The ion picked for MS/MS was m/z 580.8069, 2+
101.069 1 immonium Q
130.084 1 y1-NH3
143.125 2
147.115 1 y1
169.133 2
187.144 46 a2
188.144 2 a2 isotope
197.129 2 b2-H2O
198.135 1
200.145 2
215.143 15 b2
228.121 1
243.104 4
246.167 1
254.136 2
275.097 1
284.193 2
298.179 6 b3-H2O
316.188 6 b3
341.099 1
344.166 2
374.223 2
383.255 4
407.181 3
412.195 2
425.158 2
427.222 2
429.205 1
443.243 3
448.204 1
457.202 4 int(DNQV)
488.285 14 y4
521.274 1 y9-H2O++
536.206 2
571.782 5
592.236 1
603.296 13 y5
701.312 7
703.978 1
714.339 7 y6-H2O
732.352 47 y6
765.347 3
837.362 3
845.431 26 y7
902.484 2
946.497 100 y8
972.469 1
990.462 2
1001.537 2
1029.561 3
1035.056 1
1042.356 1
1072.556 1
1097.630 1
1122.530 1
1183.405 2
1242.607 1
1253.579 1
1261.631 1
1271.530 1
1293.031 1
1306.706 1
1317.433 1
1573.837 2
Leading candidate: TLTIEDNQVK [confident, 99%]
Modifications: none | Formula: C49H85N13O19 | Precursor error: -7.9 ppm | Intensity explained: 77% | Cleavages seen: 6 of 9 | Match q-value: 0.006 | Precursor neutral mass: 1159.599 Da | Residues whose order the peaks leave open: T1-L2, N7-V9

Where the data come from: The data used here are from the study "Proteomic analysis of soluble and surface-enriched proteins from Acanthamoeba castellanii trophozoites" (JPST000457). The digesting enzyme was trypsin.